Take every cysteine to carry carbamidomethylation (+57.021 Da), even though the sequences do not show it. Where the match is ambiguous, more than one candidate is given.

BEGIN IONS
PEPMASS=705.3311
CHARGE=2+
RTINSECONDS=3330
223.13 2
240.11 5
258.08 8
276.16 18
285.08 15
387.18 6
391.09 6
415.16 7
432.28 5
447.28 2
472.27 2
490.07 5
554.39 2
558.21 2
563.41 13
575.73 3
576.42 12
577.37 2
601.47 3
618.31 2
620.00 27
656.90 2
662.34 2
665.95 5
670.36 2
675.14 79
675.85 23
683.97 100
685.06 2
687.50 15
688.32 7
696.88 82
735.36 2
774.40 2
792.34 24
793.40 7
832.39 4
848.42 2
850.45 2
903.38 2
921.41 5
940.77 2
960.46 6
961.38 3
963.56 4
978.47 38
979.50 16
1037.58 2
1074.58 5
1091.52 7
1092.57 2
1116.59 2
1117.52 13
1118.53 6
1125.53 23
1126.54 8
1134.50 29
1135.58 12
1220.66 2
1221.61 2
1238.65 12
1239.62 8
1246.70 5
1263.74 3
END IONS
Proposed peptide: (carb)-QLFGESEGKDEK - 85%
Elemental formula: C59H92N16O24 | Precursor error: +0.4 ppm | Share of listed intensity explained: 46% | Backbone bonds with an ion: 8 of 11 | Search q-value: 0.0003 | Species: Bacillus subtilis | Order taken from the database: S6-E7, G8-K9, E11-K12
Interpreted peaks:
y9 978.47
b10 1134.50
y11²⁺ 620.00
y7 792.34
y10 1125.53
y2 276.16
y9 M+1 979.50
b2 285.08
y10²⁺ 563.41
b10-NH3 1117.52
b10 M+1 1135.58
y11 1238.65
y5 576.42
y2-H2O 258.08
y10 M+1 1126.54
y11 M+1 1239.62
y7 M+1 793.40
b3-NH3 415.16
b10-NH3 M+1 1118.53
y3 391.09
y9-H2O 960.46
y8 921.41
b3 432.28
b5 618.31
y5-H2O 558.21
y8-H2O 903.38
b4-NH3 472.27
y5 M+1 577.37
y7-H2O 774.40

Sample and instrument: The sample is from Bacillus subtilis subsp. subtilis str. 168. The sample: strain: 168 trp+; material: cells; extract: Lys-C digest; method: LTQ Orbitrap Elite, CID. The technique used to fragment the peptides was CID. Low-resolution MS/MS; allow 0.5 m/z on fragment masses.